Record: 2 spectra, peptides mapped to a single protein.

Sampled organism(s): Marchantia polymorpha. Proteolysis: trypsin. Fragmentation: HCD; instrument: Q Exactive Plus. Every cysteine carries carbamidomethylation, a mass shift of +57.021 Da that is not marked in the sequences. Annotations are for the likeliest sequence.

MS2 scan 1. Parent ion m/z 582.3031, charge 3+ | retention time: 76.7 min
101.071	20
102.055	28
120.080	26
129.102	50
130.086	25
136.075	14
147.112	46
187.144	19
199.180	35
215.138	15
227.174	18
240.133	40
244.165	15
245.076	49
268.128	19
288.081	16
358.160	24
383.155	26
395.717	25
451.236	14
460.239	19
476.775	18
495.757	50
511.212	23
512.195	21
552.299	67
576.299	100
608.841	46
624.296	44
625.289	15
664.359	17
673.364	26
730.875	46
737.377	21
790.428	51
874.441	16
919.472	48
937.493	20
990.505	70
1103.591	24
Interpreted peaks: 147.112 (y1 +K); 790.428 (y7); 395.717 (y7(2+)); 919.472 (y8 +E); 460.239 (y8(2+)); 990.505 (y9 +A); 495.757 (y9(2+)); 1103.591 (y10 +L); 552.299 (y10(2+)); 608.841 (y11(2+) +L); 673.364 (y12(2+) +E); 730.875 (y13(2+) +D); 129.102 (y1-H2O); 130.086 (y1-NH3); 451.236 (y8-H2O(2+)); 664.359 (y12-H2O(2+)); 268.128 (b3-NH3); 383.155 (b4-NH3); 511.212 (b5-H2O); 512.195 (b5-NH3); 624.296 (b6-H2O); 737.377 (b7-H2O); 101.071 (a1); 576.299 (precursor-H2O(3+)); 199.180 (int LL-CO); 227.174 (int LL); 245.076 (int DE); 358.160 (int DEL); 102.055 (imm. E)
Top candidate: QGVDELLAEGEKESLK (high)

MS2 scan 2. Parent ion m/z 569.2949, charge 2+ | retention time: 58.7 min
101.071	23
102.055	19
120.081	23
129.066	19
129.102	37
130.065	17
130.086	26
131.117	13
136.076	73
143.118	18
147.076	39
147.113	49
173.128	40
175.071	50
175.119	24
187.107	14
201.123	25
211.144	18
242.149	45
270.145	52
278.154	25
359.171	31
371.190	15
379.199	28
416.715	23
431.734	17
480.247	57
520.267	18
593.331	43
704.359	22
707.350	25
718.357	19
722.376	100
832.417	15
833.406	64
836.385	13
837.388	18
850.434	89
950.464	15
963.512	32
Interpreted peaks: 147.113 (y1 +K); 278.154 (y2 +M); 379.199 (y3 +T); 480.247 (y4 +T); 593.331 (y5 +L); 722.376 (y6 +E); 850.434 (y7 +Q); 963.512 (y8 +L); 175.071 (b2 +SS); 129.102 (y1-H2O); 130.086 (y1-NH3); 704.359 (y6-H2O); 832.417 (y7-H2O); 833.406 (y7-NH3); 416.715 (y7-H2O(2+)); 270.145 (b3-H2O); 147.076 (a2); 173.128 (int SL-CO); 201.123 (int SL); 242.149 (int LQ); 371.190 (int LQE); 101.071 (imm. Q); 102.055 (imm. E)
Top candidate: SSLQELTTMK (high)

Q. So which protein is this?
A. UVR domain-containing protein (AXG93_1040s1440, A0A176VF56).

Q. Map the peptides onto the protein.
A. QGVDELLAEGEKESLK (744-759), SSLQELTTMK (821-830).

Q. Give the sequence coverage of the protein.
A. Of 1033 residues, they cover 26 (3%).